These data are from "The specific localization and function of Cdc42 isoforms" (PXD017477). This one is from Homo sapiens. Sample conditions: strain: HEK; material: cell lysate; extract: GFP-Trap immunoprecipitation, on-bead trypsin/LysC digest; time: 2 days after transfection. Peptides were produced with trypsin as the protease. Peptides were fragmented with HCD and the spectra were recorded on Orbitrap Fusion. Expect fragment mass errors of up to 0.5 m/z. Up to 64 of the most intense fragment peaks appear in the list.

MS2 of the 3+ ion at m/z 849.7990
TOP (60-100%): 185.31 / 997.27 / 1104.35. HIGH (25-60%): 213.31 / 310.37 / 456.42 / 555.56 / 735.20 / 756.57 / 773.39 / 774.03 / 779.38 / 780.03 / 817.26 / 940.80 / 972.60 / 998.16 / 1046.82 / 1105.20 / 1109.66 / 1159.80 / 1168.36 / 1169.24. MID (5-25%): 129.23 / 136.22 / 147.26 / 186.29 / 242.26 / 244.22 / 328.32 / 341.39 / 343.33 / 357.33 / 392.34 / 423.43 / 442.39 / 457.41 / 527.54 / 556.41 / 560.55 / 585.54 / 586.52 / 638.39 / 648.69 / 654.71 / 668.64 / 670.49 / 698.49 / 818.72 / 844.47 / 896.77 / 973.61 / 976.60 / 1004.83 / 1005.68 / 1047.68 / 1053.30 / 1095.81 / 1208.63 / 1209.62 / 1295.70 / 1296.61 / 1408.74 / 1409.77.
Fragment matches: a2 (185.31), y17²⁺ (997.27), y19²⁺ (1104.35), y20²⁺ (1168.36), y6 (756.57), y20³⁺ (779.38), b5 or y9²⁺ (555.56), b2 (213.31), y16²⁺ (940.80), y21³⁺ (817.26), b4 (456.42), y18²⁺ (1046.82), y2 (310.37), y8 (972.60), y9 (1109.66), b16²⁺ (896.77), y14²⁺ (818.72), b3 (341.39), y8 M+1 (973.61), y4 (560.55), b12²⁺ (670.49), y11 (1295.70), y18³⁺ (698.49), y3 (423.43), b4 M+1 (457.41), y11 M+1 (1296.61), y1-H2O (129.23), y10 (1208.63), y1 (147.26), y11²⁺ (648.69), y10 M+1 (1209.62), imm. Y (136.22), b6 (668.64)
Proposed peptides: {"VIQDVLEDKVLSVHTDPVHLYK": 0.99}
Theoretical neutral mass: 2546.3744 Da
Precursor error: +0.3 ppm
Explained intensity: 59%
Bond coverage: 16 of 21
Source protein: Ras GTPase-activating-like protein IQGAP3 (IQGAP3, Q86VI3)
Location: 1059-1080
Organism: Homo sapiens
Neutral mass: 2546.375 Da
Residues the ladder does not order: E7-D8, K9-L11, T15-D16, P17-V18